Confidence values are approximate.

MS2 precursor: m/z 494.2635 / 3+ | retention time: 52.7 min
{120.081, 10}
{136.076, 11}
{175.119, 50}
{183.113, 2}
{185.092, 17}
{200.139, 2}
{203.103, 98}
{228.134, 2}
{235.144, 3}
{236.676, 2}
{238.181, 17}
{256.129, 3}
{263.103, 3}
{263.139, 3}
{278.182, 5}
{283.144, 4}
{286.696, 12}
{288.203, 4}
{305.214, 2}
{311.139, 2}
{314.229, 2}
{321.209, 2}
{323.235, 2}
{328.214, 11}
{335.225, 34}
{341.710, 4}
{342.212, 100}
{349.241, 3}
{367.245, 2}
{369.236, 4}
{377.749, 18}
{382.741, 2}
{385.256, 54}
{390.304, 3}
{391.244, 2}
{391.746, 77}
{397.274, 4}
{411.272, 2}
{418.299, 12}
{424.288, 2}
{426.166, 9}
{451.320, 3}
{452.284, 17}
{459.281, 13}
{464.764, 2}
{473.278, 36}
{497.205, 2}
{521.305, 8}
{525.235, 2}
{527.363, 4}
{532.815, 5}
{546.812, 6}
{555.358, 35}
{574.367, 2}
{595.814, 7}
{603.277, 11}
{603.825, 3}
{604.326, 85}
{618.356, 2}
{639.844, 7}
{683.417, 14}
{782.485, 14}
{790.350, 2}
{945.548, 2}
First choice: [+304.2071]-LHQVYFDAPS, very strong
PTMs: a TMTpro tag on the N-terminus
Chemical formula: C63[13C]7H102N14[15N]2O19
Precursor mass error: +0.3 ppm
Share of listed intensity explained: 66%
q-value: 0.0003
Taxon: Mus musculus
Precursor neutral mass: 1479.769 Da
Specificity: one end was not made by the enzyme
Order not shown by the fragments: P9-S10
Marked peaks:
{120.081, 10} [imm(F)]
{136.076, 11} [imm(Y)]
{175.119, 50} [unassigned]
{183.113, 2} [unassigned]
{185.092, 17} [y2-18]
{200.139, 2} [int. QV-28]
{203.103, 98} [y2]
{228.134, 2} [int. QV]
{235.144, 3} [int. VY-28]
{236.676, 2} [unassigned]
{238.181, 17} [unassigned]
{256.129, 3} [y3-18]
{263.103, 3} [int. FD]
{263.139, 3} [int. VY]
{278.182, 5} [b2^2]
{283.144, 4} [int. YF-28]
{286.696, 12} [unassigned]
{288.203, 4} [unassigned]
{305.214, 2} [intact tag]
{311.139, 2} [int. YF]
{314.229, 2} [unassigned]
{321.209, 2} [unassigned]
{323.235, 2} [unassigned]
{328.214, 11} [unassigned]
{335.225, 34} [unassigned]
{341.710, 4} [unassigned]
{342.212, 100} [b3^2]
{349.241, 3} [unassigned]
{367.245, 2} [unassigned]
{369.236, 4} [unassigned]
{377.749, 18} [unassigned]
{382.741, 2} [b4-18^2]
{385.256, 54} [unassigned]
{390.304, 3} [a1]
{391.244, 2} [unassigned]
{391.746, 77} [b4^2]
{397.274, 4} [unassigned]
{411.272, 2} [unassigned]
{418.299, 12} [b1]
{424.288, 2} [unassigned]
{426.166, 9} [int. YFD]
{451.320, 3} [unassigned]
{452.284, 17} [unassigned]
{459.281, 13} [unassigned]
{464.764, 2} [b5-17^2]
{473.278, 36} [b5^2]
{497.205, 2} [int. YFDA]
{521.305, 8} [unassigned]
{525.235, 2} [int. VYFD]
{527.363, 4} [a2]
{532.815, 5} [unassigned]
{546.812, 6} [b6^2]
{555.358, 35} [b2]
{574.367, 2} [unassigned]
{595.814, 7} [b7-17^2]
{603.277, 11} [unassigned]
{603.825, 3} [unassigned]
{604.326, 85} [b7^2]
{618.356, 2} [unassigned]
{639.844, 7} [b8^2]
{683.417, 14} [b3]
{782.485, 14} [b4]
{790.350, 2} [unassigned]
{945.548, 2} [b5]

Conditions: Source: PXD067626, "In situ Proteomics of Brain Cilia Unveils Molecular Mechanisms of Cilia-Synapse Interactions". The sample originates from Mus musculus. Experimental condition: extract: streptavidin-enriched biotinylated proteins; fraction: fraction 6. Digest: trypsin. Fragmented by HCD.